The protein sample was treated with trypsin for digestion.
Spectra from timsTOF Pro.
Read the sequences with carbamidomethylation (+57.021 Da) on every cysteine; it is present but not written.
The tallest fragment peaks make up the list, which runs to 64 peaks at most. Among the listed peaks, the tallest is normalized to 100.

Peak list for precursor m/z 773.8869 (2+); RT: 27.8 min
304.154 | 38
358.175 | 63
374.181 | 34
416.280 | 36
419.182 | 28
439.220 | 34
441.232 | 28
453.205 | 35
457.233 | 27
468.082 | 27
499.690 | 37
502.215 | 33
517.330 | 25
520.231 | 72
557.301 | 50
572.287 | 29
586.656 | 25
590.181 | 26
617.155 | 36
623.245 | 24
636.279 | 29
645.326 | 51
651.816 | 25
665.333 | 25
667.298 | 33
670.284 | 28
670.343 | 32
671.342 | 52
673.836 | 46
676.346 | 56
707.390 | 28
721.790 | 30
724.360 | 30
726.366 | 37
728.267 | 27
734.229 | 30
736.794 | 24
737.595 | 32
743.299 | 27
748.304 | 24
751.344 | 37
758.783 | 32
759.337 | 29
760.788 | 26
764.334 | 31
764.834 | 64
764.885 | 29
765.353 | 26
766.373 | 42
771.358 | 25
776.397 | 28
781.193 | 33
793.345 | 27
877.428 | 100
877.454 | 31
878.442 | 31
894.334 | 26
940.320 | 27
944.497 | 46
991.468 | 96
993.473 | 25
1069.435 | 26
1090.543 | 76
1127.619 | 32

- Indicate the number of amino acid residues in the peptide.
  13 residues long.

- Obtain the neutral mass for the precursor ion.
  In daltons, 1545.759, from (m/z − 1.00728) × 2.

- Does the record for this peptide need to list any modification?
  Modifications to report: none.

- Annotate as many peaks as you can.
  304.154 is y2; 520.231 is y4; 667.298 is y5; 877.454 is y7; 439.220 is y7++; 991.468 is y8; 1090.543 is y9; 673.836 is y11++; 724.360 is y12++; 457.233 is b4; 670.343 is b6; 502.215 is y4-H2O; 665.333 is y11-NH3++; 764.885 is parent-H2O++

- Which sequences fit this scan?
  1. VTQQVNPIFSEER (99%)

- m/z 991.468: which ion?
  The peak at m/z 991.468 comes from y8, that is, the last 8 residues (NPIFSEER), charge 1+.

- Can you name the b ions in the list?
  b4 and b6.

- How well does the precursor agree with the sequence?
  m/z (calc) = 773.8966; error = -12.6 ppm.

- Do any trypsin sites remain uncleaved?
  Count: 0.